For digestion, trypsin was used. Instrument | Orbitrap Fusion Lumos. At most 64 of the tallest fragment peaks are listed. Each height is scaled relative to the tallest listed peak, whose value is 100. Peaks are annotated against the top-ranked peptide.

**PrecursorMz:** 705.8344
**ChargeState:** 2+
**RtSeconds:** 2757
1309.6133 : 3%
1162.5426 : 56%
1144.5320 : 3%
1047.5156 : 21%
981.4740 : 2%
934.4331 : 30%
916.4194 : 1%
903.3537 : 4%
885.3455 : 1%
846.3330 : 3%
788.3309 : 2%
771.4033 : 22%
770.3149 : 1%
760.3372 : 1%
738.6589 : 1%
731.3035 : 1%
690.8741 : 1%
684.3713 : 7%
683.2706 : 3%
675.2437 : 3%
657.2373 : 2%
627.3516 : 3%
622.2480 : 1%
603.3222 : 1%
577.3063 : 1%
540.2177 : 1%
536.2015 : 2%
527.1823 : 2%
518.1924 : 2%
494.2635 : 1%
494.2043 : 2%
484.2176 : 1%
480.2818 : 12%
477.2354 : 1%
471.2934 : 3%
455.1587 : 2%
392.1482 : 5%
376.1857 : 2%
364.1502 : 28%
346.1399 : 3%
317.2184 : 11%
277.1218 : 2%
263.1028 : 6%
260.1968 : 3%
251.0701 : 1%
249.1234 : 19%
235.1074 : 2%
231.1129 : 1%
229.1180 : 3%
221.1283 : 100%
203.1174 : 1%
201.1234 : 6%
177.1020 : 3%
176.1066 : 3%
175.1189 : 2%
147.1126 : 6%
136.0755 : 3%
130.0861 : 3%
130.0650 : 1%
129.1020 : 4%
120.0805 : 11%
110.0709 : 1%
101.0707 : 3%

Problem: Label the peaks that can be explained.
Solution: 147.1126 is y1 +K; 260.1968 is y2 +I; 317.2184 is y3 +G; 480.2818 is y4 +Y; 627.3516 is y5 +F; 684.3713 is y6 +G; 771.4033 is y7 +S; 934.4331 is y8 +M[Dioxidation]; 1047.5156 is y9 +L; 1162.5426 is y10 +D; 1309.6133 is y11 +F; 249.1234 is b2 +TF; 364.1502 is b3 +D; 477.2354 is b4 +L; 129.1020 is y1-H2O; 130.0861 is y1-NH3; 916.4194 is y8-H2O; 1144.5320 is y10-H2O; 231.1129 is b2-H2O; 346.1399 is b3-H2O; 622.2480 is b5-H2O; 221.1283 is a2; 201.1234 is int DL-CO; 229.1180 is int DL; 235.1074 is int FD-CO; 251.0701 is int M[Dioxidation]S; 263.1028 is int FD; 277.1218 is int LM[Dioxidation]; 376.1857 is int FDL; 392.1482 is int DLM[Dioxidation]; 455.1587 is int M[Dioxidation]SGF; 120.0805 is imm(F); 136.0755 is imm(Y)

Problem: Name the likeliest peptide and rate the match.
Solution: TFDLM[Dioxidation]SGFYGIK 90%

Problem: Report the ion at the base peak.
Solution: The peak at m/z 221.1283 is a2: the first 2 residues (TF), charge 1+, minus CO.

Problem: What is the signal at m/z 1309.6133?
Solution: m/z 1309.6133 is assigned as y11, that is, the last 11 residues (FDLMSGFYGIK), charge 1+.